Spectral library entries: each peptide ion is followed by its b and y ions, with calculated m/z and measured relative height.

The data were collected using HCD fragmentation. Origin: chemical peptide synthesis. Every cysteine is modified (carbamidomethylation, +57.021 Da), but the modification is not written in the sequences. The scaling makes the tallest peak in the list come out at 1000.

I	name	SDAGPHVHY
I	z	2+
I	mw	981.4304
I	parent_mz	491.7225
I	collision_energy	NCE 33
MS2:
182.08 : 620 = y1
203.07 : 1000 = b2
274.10 : 200 = b3
278.14 : 70 = y4++
319.14 : 630 = y2
326.66 : 390 = y5++
331.12 : 60 = b4
355.17 : 500 = y6++
390.69 : 650 = y7++
401.19 : 150 = b8++
418.21 : 200 = y3
448.21 : 170 = y8++
555.27 : 260 = y4
565.24 : 160 = b6
652.32 : 430 = y5
664.30 : 140 = b7
709.34 : 510 = y6
780.38 : 440 = y7
801.36 : 160 = b8
895.41 : 110 = y8

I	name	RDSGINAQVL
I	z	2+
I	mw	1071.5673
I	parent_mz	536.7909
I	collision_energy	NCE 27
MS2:
132.10 : 70 = y1
231.17 : 220 = y2
265.14 : 10 = b5++
322.16 : 90 = b6++
357.68 : 400 = b7++
359.23 : 20 = y3
416.19 : 40 = b4
421.71 : 180 = b8++
471.24 : 160 = b9++
529.27 : 190 = b5
643.32 : 300 = b6
714.35 : 190 = b7
842.41 : 1000 = b8
941.48 : 110 = b9

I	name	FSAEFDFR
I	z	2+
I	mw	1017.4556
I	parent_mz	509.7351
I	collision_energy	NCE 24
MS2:
175.12 : 30 = y1
235.11 : 440 = b2
306.14 : 40 = b3
322.19 : 370 = y2
392.68 : 40 = y6++
435.19 : 70 = b4
436.20 : 30 = y7++
437.21 : 100 = y3
584.28 : 370 = y4
697.28 : 30 = b6
713.33 : 350 = y5
784.36 : 1000 = y6
871.39 : 530 = y7

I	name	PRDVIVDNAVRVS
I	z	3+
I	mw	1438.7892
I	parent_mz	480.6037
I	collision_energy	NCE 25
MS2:
106.05 : 90 = y1
205.12 : 40 = y2
234.63 : 40 = b4++
254.16 : 10 = b2
266.17 : 20 = y5++
291.17 : 120 = b5++
323.19 : 60 = y6++
340.71 : 80 = b6++
361.22 : 250 = y3
369.19 : 30 = b3
380.70 : 40 = y7++
398.22 : 230 = b7++
430.24 : 50 = y8++
455.24 : 230 = b8++
460.29 : 710 = y4
468.26 : 460 = b4
490.76 : 100 = b9++
531.32 : 290 = y5
581.34 : 1000 = b5
618.35 : 60 = b11++
645.37 : 360 = y6
667.88 : 40 = b12++
680.41 : 210 = b6
760.39 : 400 = y7
795.44 : 170 = b7
859.46 : 70 = y8
909.48 : 70 = b8
980.52 : 10 = b9

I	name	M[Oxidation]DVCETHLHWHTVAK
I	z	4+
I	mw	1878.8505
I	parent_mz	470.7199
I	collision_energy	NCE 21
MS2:
147.11 : 85 = y1
218.15 : 28 = y2
263.07 : 183 = b2
278.17 : 56 = y5++
317.22 : 28 = y3
362.14 : 113 = b3
371.21 : 113 = y6++
376.87 : 70 = y9+++
410.56 : 451 = y10+++
418.27 : 127 = y4
439.74 : 70 = y7++
445.16 : 14 = b7++
453.57 : 127 = y11+++
488.20 : 56 = b11+++
496.28 : 113 = y8++
506.91 : 1000 = y12+++
521.89 : 28 = b12+++
539.94 : 774 = y13+++
554.91 : 28 = b13+++
555.32 : 42 = y5
564.81 : 113 = y9++
570.23 : 70 = b9++
578.28 : 578 = y14+++
615.33 : 56 = y10++
651.21 : 28 = b5
663.27 : 28 = b10++
679.85 : 85 = y11++
741.40 : 14 = y6
759.87 : 183 = y12++